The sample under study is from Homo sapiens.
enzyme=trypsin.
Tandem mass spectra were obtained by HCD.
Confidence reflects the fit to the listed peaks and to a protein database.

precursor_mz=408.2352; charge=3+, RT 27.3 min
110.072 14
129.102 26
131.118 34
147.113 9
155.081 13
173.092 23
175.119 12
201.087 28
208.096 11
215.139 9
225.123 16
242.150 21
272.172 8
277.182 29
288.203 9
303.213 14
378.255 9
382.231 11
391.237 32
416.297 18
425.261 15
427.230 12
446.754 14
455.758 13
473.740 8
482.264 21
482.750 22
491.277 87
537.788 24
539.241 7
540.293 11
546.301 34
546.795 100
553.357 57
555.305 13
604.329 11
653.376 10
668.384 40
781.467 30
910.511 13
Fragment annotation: y9-NH3^2 546.795 | y8^2 491.277 | y4 553.357 | y5 668.384 | y9-H2O^2 546.301 | y6^2 391.237 | y6 781.467 | y4^2 277.182 | internal-AE 201.087 | y1-H2O 129.102 | internal-AE-CO 173.092 | b2 242.150 | y3 416.297 | b2-NH3 225.123 | imm(H) 110.072 | y2 303.213 | y7-H2O^2 446.754 | y7 910.511 | y7^2 455.758 | y6-H2O^2 382.231 | y1 147.113
Best match: LQAELDHLRK - 99%
Monoisotopic mass: 1221.6830 Da
Mass error: +0.7 ppm
Stretches of unproven order: L1-Q2